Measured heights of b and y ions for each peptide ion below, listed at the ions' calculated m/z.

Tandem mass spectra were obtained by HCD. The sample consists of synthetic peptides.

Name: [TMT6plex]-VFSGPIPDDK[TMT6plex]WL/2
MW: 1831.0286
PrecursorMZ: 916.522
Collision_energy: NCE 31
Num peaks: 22
329.239 989 b1
476.307 569 b2
501.777 40 y6²⁺
563.339 480 b3
620.361 370 b4
635.356 30 y9²⁺
675.439 999 y3
717.413 80 b5
752.406 20 y11²⁺
757.935 480 b10²⁺
790.466 500 y4
830.497 659 b6
850.974 500 b11²⁺
905.493 40 y5
1002.546 989 y6
1042.577 270 b8
1115.630 30 y7
1157.604 410 b9
1212.683 210 y8
1269.704 260 y9
1356.736 230 y10
1503.804 310 y11

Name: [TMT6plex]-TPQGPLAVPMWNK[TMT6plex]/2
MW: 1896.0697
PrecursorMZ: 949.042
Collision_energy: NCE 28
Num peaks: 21
331.218 629 b1
376.276 100 y1
490.319 110 y2
556.329 120 b3
613.351 130 b4
671.381 20 y10²⁺
676.398 80 y3
783.937 599 y12²⁺
807.438 20 y4
823.488 60 b6
894.525 190 b7
904.491 999 y5
993.593 470 b8
1003.560 140 y6
1074.597 50 y7
1284.734 70 y9
1341.755 80 y10
1407.766 20 b11
1469.814 10 y11
1521.809 20 b12
1566.866 180 y12

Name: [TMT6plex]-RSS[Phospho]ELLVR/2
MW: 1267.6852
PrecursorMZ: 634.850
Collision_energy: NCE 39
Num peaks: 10
175.119 999 y1
274.187 110 y2
385.176 40 b4²⁺
386.271 180 b1
387.271 130 y3
441.718 80 b5²⁺
442.218 40 y7²⁺
498.260 20 b6²⁺
500.355 210 y4
629.398 110 y5

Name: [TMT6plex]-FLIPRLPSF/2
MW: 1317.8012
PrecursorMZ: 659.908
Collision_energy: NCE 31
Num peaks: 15
253.118 60 y2
350.171 460 y3
377.239 340 b1
428.784 559 b5²⁺
463.255 100 y4
485.326 210 b6²⁺
490.323 400 b2
533.852 50 b7²⁺
577.368 160 b8²⁺
603.407 999 b3
716.409 639 y6
829.493 280 y7
856.561 40 b5
942.577 639 y8
969.645 30 b6

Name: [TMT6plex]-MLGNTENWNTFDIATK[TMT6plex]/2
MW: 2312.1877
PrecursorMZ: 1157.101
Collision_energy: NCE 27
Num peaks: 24
361.211 450 b1
376.276 549 y1
474.295 440 b2
477.323 509 y2
531.316 120 b3
548.361 719 y3
645.359 230 b4
661.445 999 y4
746.407 170 b5
776.472 230 y5
875.449 390 b6
923.540 180 y6
976.999 80 y15²⁺
989.492 260 b7
1024.588 200 y7
1138.631 280 y8
1175.572 190 b8
1289.615 120 b9
1324.710 140 y9
1390.662 80 b10
1438.753 90 y10
1567.795 40 y11
1652.758 120 b12
1836.879 40 b14

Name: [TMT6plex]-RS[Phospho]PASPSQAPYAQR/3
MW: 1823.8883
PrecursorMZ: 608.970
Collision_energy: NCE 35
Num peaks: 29
175.119 579 y1
193.639 140 b1²⁺
277.138 559 b2²⁺
303.178 60 y2
317.669 240 y5²⁺
325.665 30 b3²⁺
353.188 40 y6²⁺
361.183 340 b4²⁺
374.215 110 y3
386.271 50 b1
404.699 240 b5²⁺
453.226 40 b6²⁺
496.742 50 b7²⁺
509.259 110 y9²⁺
537.278 150 y4
552.775 110 y10²⁺
553.270 110 b2
560.771 200 b8²⁺
596.290 200 b9²⁺
634.331 999 y5
636.820 90 y12²⁺
705.368 350 y6
721.360 50 b4
726.348 40 b11²⁺
833.426 140 y7
920.458 140 y8
1017.511 519 y9
1104.543 170 y10
1272.633 90 y12

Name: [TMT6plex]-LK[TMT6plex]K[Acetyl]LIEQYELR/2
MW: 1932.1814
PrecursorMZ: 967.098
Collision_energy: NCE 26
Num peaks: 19
175.119 699 y1
288.203 999 y2
343.254 100 b1
417.246 90 y3
677.447 140 b7²⁺
700.512 330 b2
708.367 599 y5
795.974 310 y10²⁺
823.500 490 b9²⁺
837.410 220 y6
870.618 240 b3
880.042 310 b10²⁺
950.494 160 y7
983.702 230 b4
1063.578 190 y8
1096.786 220 b5
1225.828 420 b6
1233.684 150 y9
1645.993 240 b9

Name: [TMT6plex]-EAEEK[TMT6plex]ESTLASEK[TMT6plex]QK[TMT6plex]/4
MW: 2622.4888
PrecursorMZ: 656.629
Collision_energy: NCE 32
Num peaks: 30
359.213 330 b1
376.276 350 y1
430.250 100 b2
431.300 999 y3²⁺
495.821 150 y4²⁺
504.334 200 y2
523.300 310 b5²⁺
539.337 220 y5²⁺
559.292 340 b3
574.856 330 y6²⁺
587.821 729 b6²⁺
631.398 280 y7²⁺
646.061 959 y11³⁺
681.861 180 b8²⁺
681.922 200 y8²⁺
688.335 340 b4
689.075 699 y12³⁺
707.395 420 b13³⁺
725.438 629 y9²⁺
732.089 250 y13³⁺
738.403 320 b9²⁺
750.081 380 b14³⁺
755.768 719 y14³⁺
773.922 300 b10²⁺
789.959 290 y10²⁺
817.438 729 b11²⁺
861.592 40 y3
881.959 410 b12²⁺
1045.593 40 b5
1148.704 50 y6

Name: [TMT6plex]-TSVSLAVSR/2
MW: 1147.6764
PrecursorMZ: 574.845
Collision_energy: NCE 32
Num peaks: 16
175.119 500 y1
262.151 60 y2
331.218 160 b1
361.219 30 y3
418.250 100 b2
432.257 60 y4
517.318 140 b3
545.341 60 y5
604.350 250 b4
632.373 200 y6
717.434 420 b5
731.441 140 y7
788.472 999 b6
818.473 420 y8
887.540 470 b7
974.572 330 b8